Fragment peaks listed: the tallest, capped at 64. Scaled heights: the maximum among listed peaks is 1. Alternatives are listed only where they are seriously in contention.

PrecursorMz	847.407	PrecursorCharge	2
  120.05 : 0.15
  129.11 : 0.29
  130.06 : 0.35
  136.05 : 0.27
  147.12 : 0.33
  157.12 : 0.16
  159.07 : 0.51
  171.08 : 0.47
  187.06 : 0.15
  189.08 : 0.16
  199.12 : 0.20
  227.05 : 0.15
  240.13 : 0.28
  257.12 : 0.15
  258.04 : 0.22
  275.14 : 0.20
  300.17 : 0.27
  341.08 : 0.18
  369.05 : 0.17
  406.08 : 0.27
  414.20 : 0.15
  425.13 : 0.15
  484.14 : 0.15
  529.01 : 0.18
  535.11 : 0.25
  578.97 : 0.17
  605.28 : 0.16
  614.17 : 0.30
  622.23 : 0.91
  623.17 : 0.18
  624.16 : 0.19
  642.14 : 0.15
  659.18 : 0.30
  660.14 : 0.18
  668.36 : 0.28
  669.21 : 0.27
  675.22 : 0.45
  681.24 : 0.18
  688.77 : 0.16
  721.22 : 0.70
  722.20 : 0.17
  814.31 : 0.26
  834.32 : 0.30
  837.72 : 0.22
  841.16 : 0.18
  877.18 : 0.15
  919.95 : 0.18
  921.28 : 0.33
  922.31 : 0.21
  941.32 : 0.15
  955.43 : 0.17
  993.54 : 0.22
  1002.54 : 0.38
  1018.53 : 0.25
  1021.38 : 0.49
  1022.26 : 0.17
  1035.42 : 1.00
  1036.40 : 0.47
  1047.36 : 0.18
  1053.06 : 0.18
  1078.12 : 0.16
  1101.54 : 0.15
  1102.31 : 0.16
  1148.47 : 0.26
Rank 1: STENNINSIVSEMQK (0.99)
Chemical formula: C68H116N20O28S | Calculated monoisotopic mass: 1692.7989 Da | Explained intensity: 42% | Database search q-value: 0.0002 | Neutral mass: 1692.799 Da | Stretches of unproven order: S1-T2
Peak labels:
y1	147.12
b2	189.08
y2-H2O	257.12
y2-NH3	258.04
y2	275.14
y3	406.08
b5-NH3	529.01
y4	535.11
y5	622.23
y5+i	623.17
b6-NH3	642.14
b6	659.18
y12²⁺	688.77
y6	721.22
y6+i	722.20
y7	834.32
y8	921.28
y8+i	922.31
b9-H2O	955.43
y9	1035.42
y9+i	1036.40
y10	1148.47

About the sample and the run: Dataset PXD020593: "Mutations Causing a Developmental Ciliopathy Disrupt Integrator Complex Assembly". Species listed for the study: Drosophila melanogaster and Homo sapiens. The protease here was trypsin. Spectra from Orbitrap Fusion. Fragment masses are of low resolution, good to about 0.5 m/z.